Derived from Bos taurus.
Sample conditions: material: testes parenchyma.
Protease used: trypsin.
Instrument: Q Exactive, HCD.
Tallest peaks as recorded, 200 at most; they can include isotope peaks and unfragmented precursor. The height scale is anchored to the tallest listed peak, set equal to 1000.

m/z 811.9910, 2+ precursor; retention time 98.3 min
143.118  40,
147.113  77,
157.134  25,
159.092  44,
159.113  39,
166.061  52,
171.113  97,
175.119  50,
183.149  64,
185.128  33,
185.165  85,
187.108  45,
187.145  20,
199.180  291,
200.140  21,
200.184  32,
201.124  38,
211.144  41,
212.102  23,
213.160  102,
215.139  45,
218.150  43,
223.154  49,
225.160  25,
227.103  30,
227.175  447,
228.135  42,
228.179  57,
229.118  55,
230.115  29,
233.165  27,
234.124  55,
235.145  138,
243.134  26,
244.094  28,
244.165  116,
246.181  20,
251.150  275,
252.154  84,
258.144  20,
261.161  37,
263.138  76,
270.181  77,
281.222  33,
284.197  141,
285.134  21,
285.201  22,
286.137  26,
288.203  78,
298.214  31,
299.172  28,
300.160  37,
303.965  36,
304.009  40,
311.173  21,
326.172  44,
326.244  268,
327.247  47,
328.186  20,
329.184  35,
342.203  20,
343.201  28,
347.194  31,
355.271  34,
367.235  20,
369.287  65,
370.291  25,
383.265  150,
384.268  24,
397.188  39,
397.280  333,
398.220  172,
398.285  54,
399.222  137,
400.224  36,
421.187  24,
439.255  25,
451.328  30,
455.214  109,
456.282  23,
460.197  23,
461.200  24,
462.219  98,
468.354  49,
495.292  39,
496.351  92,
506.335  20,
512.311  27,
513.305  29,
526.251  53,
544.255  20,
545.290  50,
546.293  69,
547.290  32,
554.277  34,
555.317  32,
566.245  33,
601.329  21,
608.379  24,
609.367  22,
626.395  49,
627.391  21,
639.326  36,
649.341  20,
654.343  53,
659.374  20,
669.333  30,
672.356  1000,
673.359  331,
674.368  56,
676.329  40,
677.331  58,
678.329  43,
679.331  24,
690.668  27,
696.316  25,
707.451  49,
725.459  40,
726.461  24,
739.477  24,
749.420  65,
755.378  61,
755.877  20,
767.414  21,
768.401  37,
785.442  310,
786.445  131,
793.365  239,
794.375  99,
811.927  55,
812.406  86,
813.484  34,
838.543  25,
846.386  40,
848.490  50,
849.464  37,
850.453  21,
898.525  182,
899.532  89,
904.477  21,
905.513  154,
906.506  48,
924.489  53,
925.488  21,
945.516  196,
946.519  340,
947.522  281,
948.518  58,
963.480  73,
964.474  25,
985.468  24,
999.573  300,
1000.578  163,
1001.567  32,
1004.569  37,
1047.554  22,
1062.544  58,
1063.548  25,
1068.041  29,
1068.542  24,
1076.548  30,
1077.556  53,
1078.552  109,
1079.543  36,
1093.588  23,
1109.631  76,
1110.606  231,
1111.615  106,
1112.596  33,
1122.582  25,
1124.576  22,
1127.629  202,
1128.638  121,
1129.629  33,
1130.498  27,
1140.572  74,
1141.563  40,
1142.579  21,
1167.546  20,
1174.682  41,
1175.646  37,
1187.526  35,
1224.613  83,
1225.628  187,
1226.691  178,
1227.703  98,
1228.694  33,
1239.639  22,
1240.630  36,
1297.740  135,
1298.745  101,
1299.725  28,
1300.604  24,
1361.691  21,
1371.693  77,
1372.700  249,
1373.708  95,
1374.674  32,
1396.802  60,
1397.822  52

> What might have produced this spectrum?
  LIVAVQTLIPIDEAK | 0.99

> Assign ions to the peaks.
143.118 -> int(VA-CO), 147.113 -> y1, 171.113 -> int(VA), 183.149 -> int(IP-CO), 187.145 -> int(TL-CO), 199.180 -> a2, 200.140 -> y2-H2O, 200.184 -> a2 M+1, 201.124 -> y2-NH3, 211.144 -> int(IP), 212.102 -> int(QT-H2O), 215.139 -> int(TL), 218.150 -> y2, 227.175 -> b2, 228.135 -> int(VQ), 228.179 -> b2 M+1, 229.118 -> int(ID), 230.115 -> int(QT), 270.181 -> int(VAV), 284.197 -> int(IVA), 285.201 -> int(IVA) M+1, 299.172 -> int(AVQ), 326.172 -> int(PID), 326.244 -> b3, 327.247 -> b3 M+1, 329.184 -> y3-H2O, 347.194 -> y3, 369.287 -> a4, 370.291 -> a4 M+1, 383.265 -> int(IVAV), 384.268 -> int(IVAV) M+1, 397.280 -> b4, 398.285 -> b4 M+1, 439.255 -> int(IPID), 455.214 -> int(PIDE), 456.282 -> int(QTLI), 462.219 -> y4, 468.354 -> a5, 496.351 -> b5, 526.251 -> int(PIDEA), 555.317 -> y10-H2O^2, 654.343 -> y6-H2O, 672.356 -> y6, 673.359 -> y6 M+1, 674.368 -> y6 M+2, 707.451 -> b7-H2O, 725.459 -> b7, 726.461 -> b7 M+1, 785.442 -> y7, 786.445 -> y7 M+1, 838.543 -> b8, 898.525 -> y8, 899.532 -> y8 M+1, 999.573 -> y9, 1000.578 -> y9 M+1, 1109.631 -> y10-H2O, 1110.606 -> y10-NH3, 1111.615 -> y10-NH3 M+1, 1127.629 -> y10, 1128.638 -> y10 M+1, 1226.691 -> y11, 1227.703 -> y11 M+1, 1297.740 -> y12, 1298.745 -> y12 M+1, 1396.802 -> y13
Probable co-eluting peptide: VLDALFPC[Carbamidomethyl]VQGGTTAIPGAFGC[Carbamidomethyl]GK, charge 3, m/z 812.74; its peaks: 213.160 -> b2, 328.186 -> b3, 399.222 -> b4, 421.187 -> y4, 512.311 -> b5, 659.374 -> b6, 696.316 -> y7, 793.365 -> y8